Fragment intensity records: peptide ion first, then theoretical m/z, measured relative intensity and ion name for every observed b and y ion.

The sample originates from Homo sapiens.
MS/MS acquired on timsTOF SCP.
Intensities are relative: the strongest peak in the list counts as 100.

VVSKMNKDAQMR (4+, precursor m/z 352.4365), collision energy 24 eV
306.159|100 y2
394.228|60 b7^2+
434.218|38 y3
497.234|61 y8^2+
505.255|11 y4
604.797|83 y10^2+
620.282|77 y5
862.420|86 y7
993.460|26 y8

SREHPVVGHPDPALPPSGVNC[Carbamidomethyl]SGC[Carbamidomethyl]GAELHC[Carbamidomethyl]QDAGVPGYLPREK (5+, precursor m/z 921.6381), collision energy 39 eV
480.269|100 y8^2+
510.242|37 b4
746.886|57 b14^2+
805.457|72 y6
959.531|11 y8
1022.522|59 b20^2+
1157.539|37 y21^2+

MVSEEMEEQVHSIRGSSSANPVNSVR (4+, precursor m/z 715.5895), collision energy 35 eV
231.116|44 b2
336.195|74 y6^2+
447.191|30 b4
475.262|100 y4
574.331|39 y5
576.233|39 b5
671.383|19 y6
707.274|10 b6
765.334|51 b13^2+
765.903|63 y15^2+
785.426|17 y7
834.432|51 y16^2+
871.895|40 b15^2+
883.966|7 y17^2+
1012.517|18 y19^2+
1037.962|65 b19^2+
1077.038|30 y20^2+
1329.545|7 b11

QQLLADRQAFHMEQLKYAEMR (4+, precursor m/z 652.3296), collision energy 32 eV
257.124|45 b2
306.159|43 y2
399.202|47 y6^2+
435.202|30 y3
506.239|100 y4
519.774|38 y8^2+
669.302|83 y5
718.345|57 y11^2+
784.886|29 b13^2+
797.397|6 y6
827.397|40 y13^2+
848.915|15 b14^2+
910.482|17 y7
1038.540|40 y8

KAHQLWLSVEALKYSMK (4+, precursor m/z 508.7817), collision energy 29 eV
337.198|50 b3
439.256|70 b7^2+
465.257|66 b4
485.257|27 y8^2+
528.249|100 y4
532.306|58 b9^2+
534.792|44 y9^2+
578.341|78 b5
634.850|72 y11^2+
656.344|38 y5
769.428|56 y6
840.465|21 y7
964.536|26 b8
969.507|63 y8

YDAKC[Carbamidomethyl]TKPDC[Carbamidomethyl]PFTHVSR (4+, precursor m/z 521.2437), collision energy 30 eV
262.151|14 y2
279.098|36 b2
350.135|45 b3
361.219|68 y3
422.227|12 y7^2+
478.230|21 b4
498.278|100 y4
502.243|45 y8^2+
540.245|36 b9^2+
559.756|32 y9^2+
599.326|96 y5
608.282|45 y10^2+
620.260|15 b10^2+
638.260|17 b5
746.394|20 y6
802.869|26 y13^2+
843.447|46 y7
861.374|38 b14^2+

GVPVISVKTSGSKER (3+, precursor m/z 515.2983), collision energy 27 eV
254.150|46 b3
304.162|7 y2
432.257|23 y3
446.746|36 y8^2+
496.280|58 y9^2+
519.289|41 y4
539.796|100 y10^2+
576.310|57 y5
596.338|64 y11^2+
645.872|76 y12^2+
663.342|77 y6
694.399|33 y13^2+
764.390|35 y7
892.485|20 y8
991.553|20 y9
1078.585|17 y10

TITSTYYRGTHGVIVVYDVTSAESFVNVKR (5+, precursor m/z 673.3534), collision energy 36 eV
425.251|65 y7^2+
516.325|95 y4
525.291|100 y9^2+
615.394|20 y5
619.330|71 y11^2+
641.315|39 b11^2+
667.330|51 b6
669.826|84 b12^2+
719.360|37 b13^2+
726.378|36 y13^2+
762.462|8 y6
775.902|18 b14^2+
825.436|80 b15^2+
849.494|45 y7
857.444|59 y15^2+
978.537|21 y8
1049.574|52 y9
1136.606|17 y10
1237.654|40 y11

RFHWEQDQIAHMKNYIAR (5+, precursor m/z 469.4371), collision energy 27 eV
246.156|8 y2
314.161|30 b4^2+
359.240|34 y3
382.724|60 y6^2+
441.236|24 b3
442.712|38 b6^2+
500.225|100 b7^2+
516.774|23 y8^2+
522.303|10 y4
552.293|33 y9^2+
564.255|22 b8^2+
627.315|23 b4
636.346|17 y5
756.358|15 b5
764.441|19 y6
895.482|20 y7

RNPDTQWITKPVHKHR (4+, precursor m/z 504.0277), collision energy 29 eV
271.151|73 b2
289.169|80 y4^2+
312.178|54 y2
387.230|33 y6^2+
440.273|54 y3
449.712|62 b7^2+
451.278|71 y7^2+
483.231|100 b4
501.801|31 y8^2+
558.343|39 y9^2+
577.332|33 y4
584.279|48 b5
651.383|48 y10^2+
676.400|56 y5
712.337|36 b6
773.453|34 y6
898.417|24 b7
1002.596|17 y8

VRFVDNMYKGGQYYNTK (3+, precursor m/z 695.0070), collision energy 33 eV
248.160|62 y2
256.177|41 b2
362.203|55 y3
502.314|54 b4
525.267|100 y4
529.767|40 y9^2+
577.295|62 b9^2+
617.341|86 b5
676.819|67 y11^2+
688.330|44 y5
731.383|26 b6
733.840|46 y12^2+
779.877|70 b13^2+
862.424|62 b7
918.430|78 b15^2+
930.432|83 y8
1025.487|55 b8
1153.582|86 b9

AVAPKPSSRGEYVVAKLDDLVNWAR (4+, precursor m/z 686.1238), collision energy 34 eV
246.156|26 y2
339.203|28 b4
432.235|18 y3
540.793|26 b11^2+
546.278|100 y4
551.288|22 y9^2+
615.336|26 y10^2+
622.325|61 b12^2+
645.347|26 y5
650.854|46 y11^2+
671.859|55 b13^2+
700.388|27 y12^2+
721.394|46 b14^2+
756.912|31 b15^2+
758.431|31 y6
873.458|23 y7
988.485|22 y8
1080.580|10 b11
1101.569|25 y9
1138.095|31 y20^2+
1300.701|20 y11